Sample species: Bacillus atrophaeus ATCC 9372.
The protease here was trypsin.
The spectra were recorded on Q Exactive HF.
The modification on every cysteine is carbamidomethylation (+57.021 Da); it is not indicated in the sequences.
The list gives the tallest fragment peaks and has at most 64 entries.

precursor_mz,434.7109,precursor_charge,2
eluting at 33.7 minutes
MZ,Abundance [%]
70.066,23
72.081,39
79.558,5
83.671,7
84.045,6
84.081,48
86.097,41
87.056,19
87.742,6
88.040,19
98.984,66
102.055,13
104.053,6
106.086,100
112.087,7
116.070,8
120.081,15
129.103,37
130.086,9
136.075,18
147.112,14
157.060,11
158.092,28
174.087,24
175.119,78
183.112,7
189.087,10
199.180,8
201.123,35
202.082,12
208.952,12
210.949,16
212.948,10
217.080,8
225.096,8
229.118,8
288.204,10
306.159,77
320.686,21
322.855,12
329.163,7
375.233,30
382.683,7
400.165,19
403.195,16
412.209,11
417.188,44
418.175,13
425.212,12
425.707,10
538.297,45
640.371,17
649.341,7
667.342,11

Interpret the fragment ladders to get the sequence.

Neutral precursor mass: 867.407 Da, from m/z 434.7109 at charge 2+.

Start at 19.018 (water plus a proton) and follow the y series from the C-terminus:
y1 175.119: +156.101 = R
y2 288.204: +113.085 = L/I
y3 375.233: +87.029 = S
y4 538.297: +163.064 = Y
y5 667.342: +129.045 = E
Whole peptide (MH+) minus the last y ion: 201.07 = tentatively N + S, order unknown

That gives [201.07 Da]EYSLR; these steps do not settle the rest. L is written for L/I.

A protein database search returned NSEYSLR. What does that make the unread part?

Gap 201.07 -> NS (201.075)
The whole peptide comes to 867.409 Da, against 867.407 measured.

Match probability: 99%
Peak assignments:
84.045  immonium E-H2O
86.097  immonium L/I
87.056  a1
102.055  immonium E
112.087  immonium R-NH3
136.075  immonium Y
158.092  y1-NH3
174.087  a2
175.119  y1
202.082  b2
288.204  y2
375.233  y3
425.707  prec-H2O^2
538.297  y4
667.342  y5